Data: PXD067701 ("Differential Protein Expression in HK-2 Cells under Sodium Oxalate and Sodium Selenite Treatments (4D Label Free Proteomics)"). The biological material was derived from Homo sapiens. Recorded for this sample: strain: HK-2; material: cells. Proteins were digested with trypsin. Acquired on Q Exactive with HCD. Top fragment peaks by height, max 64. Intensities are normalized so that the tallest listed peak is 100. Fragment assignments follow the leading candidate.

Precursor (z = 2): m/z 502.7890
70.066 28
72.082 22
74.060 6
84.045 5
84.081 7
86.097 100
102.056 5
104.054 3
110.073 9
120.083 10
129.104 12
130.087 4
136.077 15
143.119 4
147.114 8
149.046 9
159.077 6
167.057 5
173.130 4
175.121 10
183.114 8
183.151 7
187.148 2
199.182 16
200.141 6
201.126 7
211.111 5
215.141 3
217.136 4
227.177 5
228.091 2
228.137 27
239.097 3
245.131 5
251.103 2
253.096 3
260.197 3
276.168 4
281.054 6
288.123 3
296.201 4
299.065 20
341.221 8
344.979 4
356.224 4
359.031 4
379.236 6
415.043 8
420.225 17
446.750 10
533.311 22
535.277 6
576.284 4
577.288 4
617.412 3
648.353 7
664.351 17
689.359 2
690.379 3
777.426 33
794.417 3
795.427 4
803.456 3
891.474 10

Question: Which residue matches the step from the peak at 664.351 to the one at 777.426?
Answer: Gap: 113.075 | Match: leucine or isoleucine (L/I) | Residue mass: 113.084

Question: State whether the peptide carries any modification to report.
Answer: No, nothing to report.

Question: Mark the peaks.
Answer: {"immonium T": 74.060, "immonium L/I": 86.097, "immonium M": 104.054, "y1+": 175.121, "a2+": 200.141, "b2-NH3+": 211.111, "b2+": 228.137, "y2+": 276.168, "b3+": 341.221, "y4+": 420.225, "y5+": 533.311, "y6+": 664.351, "y7+": 777.426, "y8+": 891.474}

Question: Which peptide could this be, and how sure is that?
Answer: INLMIGSTR
Confidence: 0.99